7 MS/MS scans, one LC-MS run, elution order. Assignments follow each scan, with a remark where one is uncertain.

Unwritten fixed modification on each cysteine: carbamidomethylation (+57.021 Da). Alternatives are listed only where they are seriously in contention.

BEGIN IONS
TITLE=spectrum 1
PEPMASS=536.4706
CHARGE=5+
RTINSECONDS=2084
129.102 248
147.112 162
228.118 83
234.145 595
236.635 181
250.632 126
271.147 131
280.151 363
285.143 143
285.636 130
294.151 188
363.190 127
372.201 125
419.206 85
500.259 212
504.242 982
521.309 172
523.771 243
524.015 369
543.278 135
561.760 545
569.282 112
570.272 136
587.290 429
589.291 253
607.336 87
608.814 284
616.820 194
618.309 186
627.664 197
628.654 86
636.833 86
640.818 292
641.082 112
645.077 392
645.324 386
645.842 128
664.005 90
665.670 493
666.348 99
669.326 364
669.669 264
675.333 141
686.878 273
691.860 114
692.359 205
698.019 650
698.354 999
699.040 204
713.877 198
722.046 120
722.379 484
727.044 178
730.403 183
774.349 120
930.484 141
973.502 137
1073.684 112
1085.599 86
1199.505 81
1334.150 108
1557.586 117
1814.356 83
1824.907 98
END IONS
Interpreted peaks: 147.112 y1 | 234.145 y2 | 363.190 y3 | 589.291 y5 | 504.242 y8^2+ | 561.760 y9^2+ | 618.309 y10^2+ | 675.333 y11^2+ | 627.664 y15^3+ | 665.670 y16^3+ | 698.019 y17^3+ | 727.044 y18^3+ | 372.201 b3 | 500.259 b4 | 250.632 b4^2+ | 587.290 b5 | 294.151 b5^2+ | 608.814 b10^2+ | 722.379 b12^2+ | 129.102 y1-H2O | 569.282 b5-H2O | 570.272 b5-NH3 | 285.143 b5-H2O^2+ | 285.636 b5-NH3^2+ | 419.206 int DFR | 698.354 y17^3+ isotope
Proposed peptides: {"TNRQSPNYRVINIDFRDPEESK": "99%"}
Mass error: -1.6 ppm

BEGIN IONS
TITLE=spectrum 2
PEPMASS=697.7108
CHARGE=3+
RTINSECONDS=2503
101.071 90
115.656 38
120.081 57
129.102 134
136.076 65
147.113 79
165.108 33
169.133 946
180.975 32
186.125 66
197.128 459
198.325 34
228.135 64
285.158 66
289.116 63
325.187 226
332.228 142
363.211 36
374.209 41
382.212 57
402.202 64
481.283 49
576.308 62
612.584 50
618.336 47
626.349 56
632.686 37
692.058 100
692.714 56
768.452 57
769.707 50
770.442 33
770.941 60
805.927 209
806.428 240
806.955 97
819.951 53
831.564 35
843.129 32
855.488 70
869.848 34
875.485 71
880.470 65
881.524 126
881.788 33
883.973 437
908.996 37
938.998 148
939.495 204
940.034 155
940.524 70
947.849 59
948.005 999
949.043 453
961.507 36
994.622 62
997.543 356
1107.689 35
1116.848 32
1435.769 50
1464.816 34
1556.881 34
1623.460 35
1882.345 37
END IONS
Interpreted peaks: 147.113 y1 | 332.228 y3 | 576.308 y5 | 805.927 y14^2+ | 883.973 y16^2+ | 948.005 y17^2+ | 997.543 y18^2+ | 197.128 b2 | 325.187 b3 | 382.212 b4 | 481.283 b5 | 880.470 b16^2+ | 129.102 y1-H2O | 938.998 y17-H2O^2+ | 939.495 y17-NH3^2+ | 169.133 a2 | 186.125 int GK | 228.135 int VQ | 285.158 int VQG | 101.071 imm. Q | 120.081 imm. F | 136.076 imm. Y | 806.428 y14^2+ isotope
Proposed peptides: {"PVQGVAYVRFGLLDEDGKK": "90%"}
Mass error: -2.6 ppm

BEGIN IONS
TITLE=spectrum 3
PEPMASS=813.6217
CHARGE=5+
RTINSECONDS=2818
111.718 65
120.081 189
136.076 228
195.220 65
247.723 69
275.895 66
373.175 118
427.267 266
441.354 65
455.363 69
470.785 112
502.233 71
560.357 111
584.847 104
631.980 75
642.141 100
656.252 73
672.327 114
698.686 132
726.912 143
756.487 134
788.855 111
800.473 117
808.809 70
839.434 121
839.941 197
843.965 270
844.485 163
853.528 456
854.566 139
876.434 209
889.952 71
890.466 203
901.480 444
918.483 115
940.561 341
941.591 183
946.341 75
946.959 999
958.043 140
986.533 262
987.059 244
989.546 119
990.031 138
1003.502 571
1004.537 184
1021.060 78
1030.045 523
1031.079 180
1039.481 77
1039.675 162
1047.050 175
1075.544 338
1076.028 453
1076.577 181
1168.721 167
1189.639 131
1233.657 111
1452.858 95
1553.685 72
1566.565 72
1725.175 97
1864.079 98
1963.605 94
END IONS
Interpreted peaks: 560.357 y5 | 756.487 y7 | 853.528 y8 | 427.267 y8^2+ | 940.561 y9 | 470.785 y9^2+ | 584.847 y11^2+ | 726.912 y14^2+ | 843.965 y16^2+ | 901.480 y17^2+ | 986.533 y19^2+ | 1030.045 y20^2+ | 890.466 y27^3+ | 1039.481 b9 | 889.952 b16^2+ | 946.959 b18^2+ | 1003.502 b19^2+ | 1075.544 b21^2+ | 120.081 b2-NH3^2+ | 373.175 int SGLD | 136.076 imm. Y
Proposed peptides: {"RVM[Oxidation]GPDFGYVTRGPQTGGISGLDSFGNLEVSPPVTVRGK": "90%"}
Mass error: +3.3 ppm

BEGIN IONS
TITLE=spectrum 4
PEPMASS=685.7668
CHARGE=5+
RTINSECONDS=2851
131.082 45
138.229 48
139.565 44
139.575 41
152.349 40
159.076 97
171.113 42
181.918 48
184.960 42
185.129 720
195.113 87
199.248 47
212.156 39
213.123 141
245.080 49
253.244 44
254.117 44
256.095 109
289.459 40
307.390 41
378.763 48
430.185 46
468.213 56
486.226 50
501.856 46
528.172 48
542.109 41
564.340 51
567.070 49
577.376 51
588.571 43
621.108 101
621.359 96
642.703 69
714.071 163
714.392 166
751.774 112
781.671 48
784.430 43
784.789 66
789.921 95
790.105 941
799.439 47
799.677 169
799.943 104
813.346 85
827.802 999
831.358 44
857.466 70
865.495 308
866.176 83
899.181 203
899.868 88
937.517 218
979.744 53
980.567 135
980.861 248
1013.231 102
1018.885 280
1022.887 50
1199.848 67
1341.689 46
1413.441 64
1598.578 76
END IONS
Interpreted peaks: 642.703 y15^3+ | 714.071 y17^3+ | 751.774 y18^3+ | 790.105 y19^3+ | 827.802 y20^3+ | 865.495 y21^3+ | 899.181 y22^3+ | 937.517 y23^3+ | 1018.885 y25^3+ | 213.123 b2 | 486.226 b5 | 195.113 b2-H2O | 468.213 b5-H2O | 813.346 b8-H2O | 185.129 a2 | 131.082 int GT-CO | 159.076 int GT | 171.113 int LG | 245.080 int DE
Proposed peptides: {"[Acetyl]-GLGTDEDTIIDIITHRSNVQRQQIRQTFK": "90%"}
Mass error: +3.4 ppm

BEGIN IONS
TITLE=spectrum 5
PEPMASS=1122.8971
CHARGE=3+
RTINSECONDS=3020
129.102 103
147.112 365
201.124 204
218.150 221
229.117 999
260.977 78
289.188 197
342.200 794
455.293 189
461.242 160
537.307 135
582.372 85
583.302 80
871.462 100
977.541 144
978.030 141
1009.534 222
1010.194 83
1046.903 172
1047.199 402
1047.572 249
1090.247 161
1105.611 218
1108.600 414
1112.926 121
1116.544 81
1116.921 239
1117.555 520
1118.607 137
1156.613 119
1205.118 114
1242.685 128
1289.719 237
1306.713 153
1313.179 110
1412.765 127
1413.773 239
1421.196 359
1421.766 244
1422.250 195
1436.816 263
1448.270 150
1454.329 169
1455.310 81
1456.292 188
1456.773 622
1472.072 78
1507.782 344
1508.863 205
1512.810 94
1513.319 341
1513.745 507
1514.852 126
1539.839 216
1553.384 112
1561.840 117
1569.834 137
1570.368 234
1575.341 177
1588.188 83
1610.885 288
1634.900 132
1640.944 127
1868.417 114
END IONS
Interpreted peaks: 147.112 y1 | 218.150 y2 | 289.188 y3 | 461.242 y5 | 537.307 y10^2+ | 1507.782 y14 | 1156.613 y21^2+ | 1421.196 y26^2+ | 229.117 b2 | 342.200 b3 | 455.293 b4 | 129.102 y1-H2O | 1205.118 y22-H2O^2+ | 201.124 a2
Proposed peptides: {"VEIIANDQGN[Deamidated]RTTPSYVAFTDTERLIGDAAK": "45%", "VEIIAN[Deamidated]DQGNRTTPSYVAFTDTERLIGDAAK": "25%", "VEIIANDQ[Deamidated]GNRTTPSYVAFTDTERLIGDAAK": "20%"}
The site of the modification is ambiguous.

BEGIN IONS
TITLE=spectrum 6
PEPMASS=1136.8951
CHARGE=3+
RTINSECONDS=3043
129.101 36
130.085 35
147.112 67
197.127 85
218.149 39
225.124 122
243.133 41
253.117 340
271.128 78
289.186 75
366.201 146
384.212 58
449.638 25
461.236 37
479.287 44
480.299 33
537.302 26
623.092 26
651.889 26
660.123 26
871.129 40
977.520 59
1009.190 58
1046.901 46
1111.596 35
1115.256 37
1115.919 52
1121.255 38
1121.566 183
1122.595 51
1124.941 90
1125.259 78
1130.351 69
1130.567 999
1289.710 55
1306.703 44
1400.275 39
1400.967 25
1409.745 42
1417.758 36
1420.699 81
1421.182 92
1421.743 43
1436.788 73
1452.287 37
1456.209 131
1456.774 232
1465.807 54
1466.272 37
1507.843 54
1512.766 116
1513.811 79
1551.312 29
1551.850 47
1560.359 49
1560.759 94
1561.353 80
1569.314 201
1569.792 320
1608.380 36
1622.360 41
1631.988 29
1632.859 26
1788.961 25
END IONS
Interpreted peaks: 147.112 y1 | 218.149 y2 | 289.186 y3 | 461.236 y5 | 537.302 y10^2+ | 1420.699 y26^2+ | 1456.209 y27^2+ | 1512.766 y28^2+ | 1569.314 y29^2+ | 1560.759 b28^2+ | 129.101 y1-H2O | 130.085 y1-NH3
Proposed peptides: {"[Carbamyl]-VEIIANDQGNRTTPSYVAFTDTERLIGDAAK": "90%"}
Mass error: -9.5 ppm

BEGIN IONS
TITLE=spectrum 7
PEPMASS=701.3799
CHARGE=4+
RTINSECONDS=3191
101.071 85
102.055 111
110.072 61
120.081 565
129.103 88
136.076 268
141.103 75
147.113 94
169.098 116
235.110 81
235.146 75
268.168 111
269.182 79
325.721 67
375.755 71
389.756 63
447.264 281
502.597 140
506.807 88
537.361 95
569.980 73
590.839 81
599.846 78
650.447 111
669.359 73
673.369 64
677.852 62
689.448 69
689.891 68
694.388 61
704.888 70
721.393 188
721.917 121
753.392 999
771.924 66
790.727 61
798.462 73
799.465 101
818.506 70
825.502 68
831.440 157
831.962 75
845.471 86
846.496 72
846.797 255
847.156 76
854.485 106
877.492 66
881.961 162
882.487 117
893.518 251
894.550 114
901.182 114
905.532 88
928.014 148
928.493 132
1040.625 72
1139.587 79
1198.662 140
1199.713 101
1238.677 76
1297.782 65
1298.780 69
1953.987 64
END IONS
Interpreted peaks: 147.113 y1 | 669.359 y12^2+ | 753.392 y14^2+ | 502.597 y14^3+ | 831.440 y16^2+ | 881.961 y17^2+ | 169.098 b2 | 537.361 b5 | 269.182 b5^2+ | 650.447 b6 | 325.721 b6^2+ | 389.756 b7^2+ | 893.518 b8 | 447.264 b8^2+ | 1198.662 b11 | 129.103 y1-H2O | 721.393 y14-CH4SO^2+ | 141.103 a2 | 268.168 int VPA | 101.071 imm. Q | 120.081 imm. F
Proposed peptides: {"PARVILQDFTGVPAVVDFAAM[Oxidation]RDAVK": "90%"}
Mass error: +0.2 ppm

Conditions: The analysed material came from Homo sapiens. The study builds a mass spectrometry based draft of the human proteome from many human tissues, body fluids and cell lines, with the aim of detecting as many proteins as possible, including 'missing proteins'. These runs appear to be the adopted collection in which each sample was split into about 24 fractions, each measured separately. Digested with trypsin. Spectra were acquired by HCD fragmentation.